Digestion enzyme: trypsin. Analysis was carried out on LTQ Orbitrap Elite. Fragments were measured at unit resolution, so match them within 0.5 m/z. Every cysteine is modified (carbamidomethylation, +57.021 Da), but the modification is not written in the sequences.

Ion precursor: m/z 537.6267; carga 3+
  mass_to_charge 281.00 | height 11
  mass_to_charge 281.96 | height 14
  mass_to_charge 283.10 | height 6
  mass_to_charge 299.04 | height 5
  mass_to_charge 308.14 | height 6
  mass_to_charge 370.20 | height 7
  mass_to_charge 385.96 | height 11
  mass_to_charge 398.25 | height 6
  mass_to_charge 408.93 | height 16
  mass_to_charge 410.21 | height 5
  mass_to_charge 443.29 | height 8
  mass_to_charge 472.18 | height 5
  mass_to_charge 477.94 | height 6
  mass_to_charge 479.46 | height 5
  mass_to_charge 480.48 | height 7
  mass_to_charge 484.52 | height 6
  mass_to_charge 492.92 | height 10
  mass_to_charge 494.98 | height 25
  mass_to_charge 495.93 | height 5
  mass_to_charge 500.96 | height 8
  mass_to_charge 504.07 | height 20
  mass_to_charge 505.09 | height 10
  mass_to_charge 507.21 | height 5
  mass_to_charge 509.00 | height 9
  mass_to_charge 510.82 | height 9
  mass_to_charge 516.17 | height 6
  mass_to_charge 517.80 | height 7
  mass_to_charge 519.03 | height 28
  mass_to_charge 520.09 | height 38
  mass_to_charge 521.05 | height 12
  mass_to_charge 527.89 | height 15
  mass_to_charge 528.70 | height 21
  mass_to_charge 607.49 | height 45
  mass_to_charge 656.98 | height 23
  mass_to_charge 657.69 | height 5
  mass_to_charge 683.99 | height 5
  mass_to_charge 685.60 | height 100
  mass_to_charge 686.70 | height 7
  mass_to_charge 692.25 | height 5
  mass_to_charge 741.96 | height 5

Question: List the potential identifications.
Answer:
  AGIGVDNVDIPAASRR, almost certain

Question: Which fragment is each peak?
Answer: 385.96 [y7++], 443.29 [y8++], 492.92 [y9++], 607.49 [y11++], 656.98 [y12++], 685.60 [y13++], 741.96 [y14++], 299.04 [b4], 398.25 [b5], 477.94 [b10++], 281.00 [y5++ or b4-H2O]

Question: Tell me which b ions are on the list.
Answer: b4, b5 and b10.

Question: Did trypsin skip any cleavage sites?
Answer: Yes, 1: after R15.

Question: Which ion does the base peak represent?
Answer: That's y13++ at m/z 685.60, in other words the last 13 residues (GVDNVDIPAASRR), charge 2+.